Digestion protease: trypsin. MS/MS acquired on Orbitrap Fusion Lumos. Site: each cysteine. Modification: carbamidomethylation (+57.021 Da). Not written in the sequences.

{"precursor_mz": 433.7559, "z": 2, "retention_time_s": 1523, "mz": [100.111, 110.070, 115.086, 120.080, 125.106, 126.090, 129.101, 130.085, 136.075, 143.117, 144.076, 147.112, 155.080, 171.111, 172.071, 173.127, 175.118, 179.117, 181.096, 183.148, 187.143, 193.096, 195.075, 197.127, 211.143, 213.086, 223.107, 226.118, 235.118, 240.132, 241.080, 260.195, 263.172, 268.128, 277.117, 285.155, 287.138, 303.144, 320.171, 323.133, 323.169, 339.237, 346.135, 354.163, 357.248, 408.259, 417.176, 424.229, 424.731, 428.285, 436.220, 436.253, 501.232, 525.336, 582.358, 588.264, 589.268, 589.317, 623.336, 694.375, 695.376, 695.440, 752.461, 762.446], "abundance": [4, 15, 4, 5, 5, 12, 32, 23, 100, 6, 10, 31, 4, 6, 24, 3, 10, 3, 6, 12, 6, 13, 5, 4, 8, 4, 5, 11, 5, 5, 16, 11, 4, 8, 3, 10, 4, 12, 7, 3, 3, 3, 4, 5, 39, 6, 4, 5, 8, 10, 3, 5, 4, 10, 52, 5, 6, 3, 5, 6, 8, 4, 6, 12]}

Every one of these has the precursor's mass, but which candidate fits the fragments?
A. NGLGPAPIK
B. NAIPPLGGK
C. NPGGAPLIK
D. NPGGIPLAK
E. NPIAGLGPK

Best fit: A
Series b and y, matched ions: 11 for A, 2 for B, 3 for C, 3 for D and 2 for E.

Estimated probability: 0.99
Peak identities: 582.358 y6; 357.248 y3; 129.101 y1-H2O; 147.112 y1; 172.071 b2; 130.085 y1-NH3; 226.118 int. GPA; 260.195 y2; 144.076 a2; 285.155 b3; 428.285 y4; 525.336 y5; 268.128 b3-NH3; 752.461 y8; 263.172 y5²⁺; 695.440 y7; 339.237 y3-H2O; 323.169 int. GPAP